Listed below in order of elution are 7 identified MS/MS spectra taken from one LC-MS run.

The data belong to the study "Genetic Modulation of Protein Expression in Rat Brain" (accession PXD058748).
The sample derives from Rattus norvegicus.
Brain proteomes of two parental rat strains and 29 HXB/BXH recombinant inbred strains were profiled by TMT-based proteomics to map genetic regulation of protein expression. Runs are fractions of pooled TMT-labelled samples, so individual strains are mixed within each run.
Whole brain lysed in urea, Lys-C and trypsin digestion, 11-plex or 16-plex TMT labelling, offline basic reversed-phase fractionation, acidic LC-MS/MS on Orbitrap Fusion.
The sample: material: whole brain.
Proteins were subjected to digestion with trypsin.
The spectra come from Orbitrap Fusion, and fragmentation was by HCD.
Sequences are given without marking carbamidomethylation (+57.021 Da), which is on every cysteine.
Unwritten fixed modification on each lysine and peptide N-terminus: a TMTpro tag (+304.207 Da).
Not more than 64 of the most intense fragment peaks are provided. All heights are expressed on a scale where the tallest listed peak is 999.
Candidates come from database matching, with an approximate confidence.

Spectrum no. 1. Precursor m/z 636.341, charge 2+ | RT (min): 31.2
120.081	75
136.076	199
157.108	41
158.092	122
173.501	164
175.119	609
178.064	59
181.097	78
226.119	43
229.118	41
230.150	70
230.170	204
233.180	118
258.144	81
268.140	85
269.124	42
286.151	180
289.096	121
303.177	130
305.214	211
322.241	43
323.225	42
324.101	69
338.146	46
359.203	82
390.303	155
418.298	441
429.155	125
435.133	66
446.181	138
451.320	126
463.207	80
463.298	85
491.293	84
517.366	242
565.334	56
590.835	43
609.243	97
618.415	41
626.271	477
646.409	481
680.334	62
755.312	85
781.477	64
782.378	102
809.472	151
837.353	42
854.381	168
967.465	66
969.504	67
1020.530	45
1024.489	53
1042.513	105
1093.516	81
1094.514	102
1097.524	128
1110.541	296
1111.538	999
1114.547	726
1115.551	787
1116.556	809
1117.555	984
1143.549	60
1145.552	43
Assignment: LVEYCQR
Match confidence: confident
Bond coverage: 6 of 6
Peak assignments: 175.119 y(1); 646.409 b(3); 626.271 y(4); 418.298 b(1); 517.366 b(2); 305.214 intact tag; 136.076 imm Y; 286.151 y(2)-NH3; 854.381 y(6); 390.303 a(1); 809.472 b(4); 446.181 y(3)-NH3; 303.177 y(2); 158.092 y(1)-NH3; 609.243 y(4)-NH3; 755.312 y(5); 463.207 y(3); 969.504 b(5); 781.477 a(4); 837.353 y(6)-NH3; 157.108 y(1)-H2O; 618.415 a(3)

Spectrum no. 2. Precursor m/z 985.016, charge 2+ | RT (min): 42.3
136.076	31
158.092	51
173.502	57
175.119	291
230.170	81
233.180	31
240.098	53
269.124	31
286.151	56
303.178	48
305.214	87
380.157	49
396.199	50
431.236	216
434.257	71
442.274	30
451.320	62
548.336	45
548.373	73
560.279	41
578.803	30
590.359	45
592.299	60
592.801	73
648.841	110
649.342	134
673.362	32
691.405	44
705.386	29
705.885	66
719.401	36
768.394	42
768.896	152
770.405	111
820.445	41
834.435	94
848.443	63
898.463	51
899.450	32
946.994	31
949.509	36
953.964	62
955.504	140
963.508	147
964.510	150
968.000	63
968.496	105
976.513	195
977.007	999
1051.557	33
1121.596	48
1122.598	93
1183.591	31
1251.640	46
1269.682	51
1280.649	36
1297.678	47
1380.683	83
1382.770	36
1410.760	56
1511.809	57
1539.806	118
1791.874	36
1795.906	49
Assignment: EREEATYLLEQQR
Match confidence: confident
Bond coverage: 11 of 12
Peak assignments: 175.119 y(1); 431.236 y(3); 976.513 prec-NH3++; 649.342 b(8)++ isotope; 648.841 b(8)++; 305.214 intact tag; 592.801 b(7)++ isotope; 434.257 b(1); 848.443 b(4); 592.299 b(7)++; 286.151 y(2)-NH3; 158.092 y(1)-NH3; 303.178 y(2); 1121.596 y(9); 590.359 b(2); 691.405 a(3); 768.394 y(12)++; 560.279 y(4); 820.445 a(4); 719.401 b(3); 949.509 y(7); 673.362 y(5); 136.076 imm Y; 1183.591 b(7); 705.386 b(9)++

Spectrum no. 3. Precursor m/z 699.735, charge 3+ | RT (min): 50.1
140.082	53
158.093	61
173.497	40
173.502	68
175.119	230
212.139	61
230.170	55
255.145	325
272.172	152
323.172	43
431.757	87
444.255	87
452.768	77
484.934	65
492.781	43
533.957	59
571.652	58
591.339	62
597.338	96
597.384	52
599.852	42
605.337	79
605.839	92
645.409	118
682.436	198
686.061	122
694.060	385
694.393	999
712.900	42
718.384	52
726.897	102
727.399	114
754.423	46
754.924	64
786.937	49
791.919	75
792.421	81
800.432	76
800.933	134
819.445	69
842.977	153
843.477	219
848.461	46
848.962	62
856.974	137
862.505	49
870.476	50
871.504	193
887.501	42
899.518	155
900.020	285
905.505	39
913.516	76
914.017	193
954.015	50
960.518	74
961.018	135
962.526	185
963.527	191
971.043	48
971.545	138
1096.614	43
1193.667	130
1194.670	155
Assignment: RESARPPQPEFLLPR
Match confidence: confident
Bond coverage: 9 of 14
Peak assignments: 694.060 prec-NH3+++; 255.145 y(2)-NH3; 175.119 y(1); 871.504 y(7); 1194.670 y(10) isotope; 272.172 y(2); 856.974 b(12)++; 800.933 b(11)++ isotope; 1193.667 y(10); 645.409 y(5); 727.399 b(10)++ isotope; 726.897 b(10)++; 597.338 y(10)++; 605.839 b(8)-NH3++ isotope; 444.255 b(5)-NH3++; 792.421 b(11)-NH3++ isotope; 605.337 b(8)-NH3++; 452.768 b(5)++; 800.432 b(11)++; 913.516 b(13)++; 791.919 b(11)-NH3++; 754.924 y(13)++ isotope; 848.962 b(12)-NH3++ isotope; 158.093 y(1)-NH3; 718.384 b(10)-NH3++; 848.461 b(12)-NH3++; 754.423 y(13)++; 323.172 internal-PPQ; 492.781 b(6)-NH3++; 1096.614 y(9); 887.501 b(5)-NH3

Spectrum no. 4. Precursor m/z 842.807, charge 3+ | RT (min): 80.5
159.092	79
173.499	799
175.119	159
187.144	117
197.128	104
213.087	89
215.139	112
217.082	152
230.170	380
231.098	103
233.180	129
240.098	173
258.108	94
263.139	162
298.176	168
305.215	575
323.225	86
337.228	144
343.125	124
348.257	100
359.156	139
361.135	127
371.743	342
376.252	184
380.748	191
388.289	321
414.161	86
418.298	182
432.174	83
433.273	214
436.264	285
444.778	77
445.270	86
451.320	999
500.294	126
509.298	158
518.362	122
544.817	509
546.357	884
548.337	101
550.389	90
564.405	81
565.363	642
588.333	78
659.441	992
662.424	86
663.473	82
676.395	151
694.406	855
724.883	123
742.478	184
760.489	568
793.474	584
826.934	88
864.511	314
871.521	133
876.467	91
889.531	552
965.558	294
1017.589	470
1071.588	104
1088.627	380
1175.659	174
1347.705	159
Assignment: AGLLTEQASGDTLTAVENK
Match confidence: fairly confident
Bond coverage: 16 of 18
Peak assignments: 451.320 y(1); 659.441 b(4); 546.357 b(3); 694.406 y(3); 565.363 y(2); 793.474 y(4); 305.215 intact tag; 760.489 b(5); 889.531 b(6); 1017.589 b(7); 1088.627 b(8); 864.511 y(5); 965.558 y(6); 433.273 b(2); 742.478 b(5)-H2O; 376.252 b(1); 1175.659 b(9); 240.098 internal-EQ-H2O; 1347.705 b(11); 217.082 internal-DT; 676.395 y(3)-H2O; 359.156 internal-TEQ; 871.521 b(6)-H2O; 361.135 internal-SGDT; 518.362 a(3); 187.144 internal-LT-CO; 215.139 internal-LT; 197.128 internal-LT-H2O; 231.098 internal-TE; 548.337 y(2)-NH3; 348.257 a(1); 258.108 internal-EQ; 213.087 internal-TE-H2O

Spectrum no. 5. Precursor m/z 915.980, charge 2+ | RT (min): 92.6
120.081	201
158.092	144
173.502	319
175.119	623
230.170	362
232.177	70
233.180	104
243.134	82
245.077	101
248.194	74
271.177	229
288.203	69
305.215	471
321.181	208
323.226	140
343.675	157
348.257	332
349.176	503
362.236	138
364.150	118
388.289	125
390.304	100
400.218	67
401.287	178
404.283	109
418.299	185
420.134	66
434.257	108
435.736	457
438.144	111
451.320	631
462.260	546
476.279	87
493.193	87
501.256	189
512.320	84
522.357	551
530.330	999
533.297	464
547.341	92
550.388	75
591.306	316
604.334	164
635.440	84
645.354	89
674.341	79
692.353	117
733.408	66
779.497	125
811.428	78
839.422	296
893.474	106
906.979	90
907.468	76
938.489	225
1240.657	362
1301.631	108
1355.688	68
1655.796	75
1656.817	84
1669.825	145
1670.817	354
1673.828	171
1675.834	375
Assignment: GNDTFVTFDEILR
Match confidence: confident
Bond coverage: 11 of 12
Peak assignments: 530.330 y(4); 175.119 y(1); 305.215 intact tag; 1240.657 y(10); 591.306 b(3); 839.422 b(5); 271.177 y(2)-NH3; 938.489 b(6); 120.081 imm F; 401.287 y(3); 158.092 y(1)-NH3; 362.236 b(1); 364.150 internal-DTF; 692.353 b(4); 1301.631 b(9); 893.474 y(7); 906.979 prec-H2O++; 645.354 y(5); 493.193 internal-TFDE; 476.279 b(2); 512.320 y(4)-H2O; 674.341 b(4)-H2O; 811.428 a(5); 907.468 prec-NH3++; 288.203 y(2); 1355.688 y(11)

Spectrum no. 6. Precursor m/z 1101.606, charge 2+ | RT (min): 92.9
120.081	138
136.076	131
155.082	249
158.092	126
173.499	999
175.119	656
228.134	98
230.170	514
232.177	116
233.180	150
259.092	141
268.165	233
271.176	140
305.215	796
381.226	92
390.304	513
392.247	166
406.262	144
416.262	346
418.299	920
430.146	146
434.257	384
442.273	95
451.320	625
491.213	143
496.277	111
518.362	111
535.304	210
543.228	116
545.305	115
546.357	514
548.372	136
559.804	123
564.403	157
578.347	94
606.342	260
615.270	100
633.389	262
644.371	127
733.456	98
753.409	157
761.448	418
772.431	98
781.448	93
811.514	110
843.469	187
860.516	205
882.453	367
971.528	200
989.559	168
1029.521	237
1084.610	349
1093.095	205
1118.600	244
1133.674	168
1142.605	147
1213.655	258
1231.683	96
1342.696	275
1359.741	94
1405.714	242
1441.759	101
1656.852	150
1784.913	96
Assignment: LQSQVEELQAQVEQLR
Match confidence: confident
Bond coverage: 14 of 15
Peak assignments: 418.299 b(1); 305.215 intact tag; 175.119 y(1); 546.357 b(2); 390.304 a(1); 761.448 b(4); 1084.610 y(9); 416.262 y(3); 1342.696 y(11); 633.389 b(3); 1213.655 y(10); 1118.600 b(7); 1093.095 prec-NH3++; 860.516 b(5); 971.528 y(8); 843.469 y(7); 989.559 b(6); 1656.852 y(14); 259.092 internal-EE; 271.176 y(2)-NH3; 644.371 y(5); 158.092 y(1)-NH3; 545.305 y(4); 518.362 a(2); 1441.759 y(12); 772.431 y(6); 733.456 a(4); 228.134 internal-QV; 1231.683 b(8); 1784.913 y(15); 1359.741 b(9)

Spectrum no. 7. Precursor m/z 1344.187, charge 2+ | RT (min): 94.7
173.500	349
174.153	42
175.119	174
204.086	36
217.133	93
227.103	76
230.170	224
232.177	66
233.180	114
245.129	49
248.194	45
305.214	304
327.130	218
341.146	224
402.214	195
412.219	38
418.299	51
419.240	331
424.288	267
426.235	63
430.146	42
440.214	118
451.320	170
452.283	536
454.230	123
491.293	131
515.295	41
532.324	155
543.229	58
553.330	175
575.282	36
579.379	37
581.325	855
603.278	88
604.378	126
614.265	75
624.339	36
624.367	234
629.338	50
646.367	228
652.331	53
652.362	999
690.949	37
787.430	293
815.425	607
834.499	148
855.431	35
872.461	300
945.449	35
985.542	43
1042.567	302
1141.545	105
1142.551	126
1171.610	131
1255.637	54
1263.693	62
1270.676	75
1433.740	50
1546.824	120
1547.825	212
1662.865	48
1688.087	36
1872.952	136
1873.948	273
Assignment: FEAYPNDLYVEGLPENIPFR
Match confidence: confident
Bond coverage: 15 of 19
Peak assignments: 652.362 b(3); 581.325 b(2); 815.425 b(4); 452.283 b(1); 419.240 y(3); 305.214 intact tag; 1042.567 y(9); 872.461 y(7); 787.430 a(4); 1873.948 y(16) isotope; 424.288 a(1); 624.367 a(3); 646.367 y(5); 341.146 internal-PEN; 327.130 internal-PND; 1547.825 y(13) isotope; 402.214 y(3)-NH3; 553.330 a(2); 175.119 y(1); 532.324 y(4); 1872.952 y(16); 1171.610 y(10); 1142.551 b(7) isotope; 454.230 internal-LPEN; 1546.824 y(13); 440.214 internal-PNDL; 1141.545 b(7); 217.133 internal-PF-CO; 603.278 internal-PNDLY; 227.103 internal-PE; 1270.676 y(11); 1433.740 y(12); 629.338 y(5)-NH3; 245.129 internal-PF; 985.542 y(8); 515.295 y(4)-NH3; 855.431 y(7)-NH3